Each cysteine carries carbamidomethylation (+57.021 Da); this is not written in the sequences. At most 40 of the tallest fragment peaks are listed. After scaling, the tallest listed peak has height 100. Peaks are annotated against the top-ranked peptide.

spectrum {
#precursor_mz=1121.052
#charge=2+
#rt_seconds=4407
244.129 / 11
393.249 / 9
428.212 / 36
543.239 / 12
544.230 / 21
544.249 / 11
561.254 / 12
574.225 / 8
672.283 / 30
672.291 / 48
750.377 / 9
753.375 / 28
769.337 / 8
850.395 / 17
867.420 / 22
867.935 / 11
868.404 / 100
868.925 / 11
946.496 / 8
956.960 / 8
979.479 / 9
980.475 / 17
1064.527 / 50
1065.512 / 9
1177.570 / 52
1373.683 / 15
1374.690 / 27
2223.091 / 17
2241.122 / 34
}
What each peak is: 244.13 [y(2) +PQ] | 428.21 [y(4) +PS] | 543.24 [y(5) +D] | 753.38 [y(7) +PL] | 979.48 [y(9) +PE] | 1177.57 [y(11) +PT] | 1373.68 [y(13) +PV] | 544.23 [b(5)] | 672.28 [b(6) +Q] | 769.34 [b(7) +P] | 868.40 [b(8) +V] | 1064.53 [b(10) +PV] | 850.40 [b(8)-H2O] | 393.25 [internal PVPV]
Shortlist:
1. EVDEAQPVPVPTPEPLDPSPQ	99%
Modifications: none
Monoisotopic mass: 2240.0849 Da
Matched intensity: 61%
Cleavages seen: 10 of 20
Measured neutral mass: 2240.089 Da
Order taken from the database: E1-A5, P9-V10, P11-T12, P13-E14, P15-L16, P18-S19, P20-Q21

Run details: Proteins extracted in SDT buffer at 95°C, FASP digestion with trypsin, peptides extracted with formic acid/acetonitrile into PEG-preloaded vials; nanoLC (RSLC, 2-column, 108 min) DDA on timsTOF HT. Protein cleavage by trypsin. Spectrometer: timsTOF HT.